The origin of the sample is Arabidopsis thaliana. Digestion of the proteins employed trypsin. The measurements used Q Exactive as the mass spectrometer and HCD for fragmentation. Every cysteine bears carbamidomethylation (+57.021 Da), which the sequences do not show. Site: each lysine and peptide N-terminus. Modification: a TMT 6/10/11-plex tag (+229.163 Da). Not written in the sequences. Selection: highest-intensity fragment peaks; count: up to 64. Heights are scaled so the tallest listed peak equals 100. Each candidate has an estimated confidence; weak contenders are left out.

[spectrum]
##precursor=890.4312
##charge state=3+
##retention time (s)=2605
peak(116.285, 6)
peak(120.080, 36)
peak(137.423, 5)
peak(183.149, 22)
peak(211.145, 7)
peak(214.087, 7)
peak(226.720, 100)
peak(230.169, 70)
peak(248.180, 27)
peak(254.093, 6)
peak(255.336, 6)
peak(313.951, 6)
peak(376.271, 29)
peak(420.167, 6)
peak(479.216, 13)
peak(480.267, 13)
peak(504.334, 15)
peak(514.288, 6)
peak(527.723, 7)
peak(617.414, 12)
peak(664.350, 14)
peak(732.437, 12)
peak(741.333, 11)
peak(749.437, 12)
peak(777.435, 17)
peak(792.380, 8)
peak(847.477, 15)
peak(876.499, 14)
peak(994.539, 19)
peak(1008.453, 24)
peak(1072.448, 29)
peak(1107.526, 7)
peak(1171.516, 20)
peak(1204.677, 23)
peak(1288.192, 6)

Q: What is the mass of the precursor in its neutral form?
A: Neutral mass = 3 × (m/z − 1.00728) = 2668.272 Da.

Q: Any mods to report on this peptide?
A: Yes. Reportable: oxidation on M1 and oxidation on M10.

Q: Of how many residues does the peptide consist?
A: Its length is 18 residues.

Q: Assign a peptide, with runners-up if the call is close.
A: M(+15.99)SNYDTDVFM(+15.99)PIFDDIQK (confidence 99%)

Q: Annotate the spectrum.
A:
120.08  Imm-F
230.17  cleaved tag
376.27  y1
504.33  y2
514.29  b3-CH4SO
617.41  y3
732.44  y4
741.33  b4
792.38  b5-CH4SO
847.48  y5
994.54  y6
1008.45  b7-CH4SO
1072.45  b7
1107.53  b8-CH4SO
1171.52  b8
1204.68  y8

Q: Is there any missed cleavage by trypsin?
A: No site was missed.

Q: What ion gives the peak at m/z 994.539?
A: The ion at m/z 994.539 is y6, corresponding to the last 6 residues (FDDIQK), charge 1+.

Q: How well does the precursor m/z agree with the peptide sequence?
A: Referenced to the computed m/z of 890.4342, the error is -3.3 ppm.